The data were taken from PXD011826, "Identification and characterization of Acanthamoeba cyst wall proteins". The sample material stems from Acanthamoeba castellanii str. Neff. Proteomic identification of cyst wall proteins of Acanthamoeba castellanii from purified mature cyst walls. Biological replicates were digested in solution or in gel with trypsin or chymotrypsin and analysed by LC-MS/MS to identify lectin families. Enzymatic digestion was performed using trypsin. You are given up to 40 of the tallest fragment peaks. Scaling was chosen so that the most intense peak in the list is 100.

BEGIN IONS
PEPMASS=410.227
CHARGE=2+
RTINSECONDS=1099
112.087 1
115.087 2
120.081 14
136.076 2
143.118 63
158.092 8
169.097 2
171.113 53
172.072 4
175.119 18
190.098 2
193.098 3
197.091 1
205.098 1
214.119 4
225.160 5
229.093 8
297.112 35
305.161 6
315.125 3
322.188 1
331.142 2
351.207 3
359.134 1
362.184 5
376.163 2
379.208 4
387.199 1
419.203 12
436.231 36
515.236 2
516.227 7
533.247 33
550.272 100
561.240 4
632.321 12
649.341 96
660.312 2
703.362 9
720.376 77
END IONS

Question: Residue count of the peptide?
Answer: It has 8 residues.

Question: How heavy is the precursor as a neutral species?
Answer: 818.439 Da, which is the difference m/z − 1.00728 multiplied by 2.

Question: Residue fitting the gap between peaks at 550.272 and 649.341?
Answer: They sit 99.069 apart, and that matches valine (V) (residue mass 99.068).

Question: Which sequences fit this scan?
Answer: {"VAVNGGFR": "99%"}

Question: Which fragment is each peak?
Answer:
112.087: immonium R-NH3
120.081: immonium F
143.118: a2
158.092: y1-NH3
171.113: b2
172.072: internal NG
175.119: y1
205.098: internal GF
214.119: internal VN
229.093: internal NGG
305.161: y2-NH3
322.188: y2
362.184: y3-NH3
376.163: internal NGGF
379.208: y3
419.203: y4-NH3
436.231: y4
533.247: y5-NH3
550.272: y5
632.321: y6-NH3
649.341: y6
720.376: y7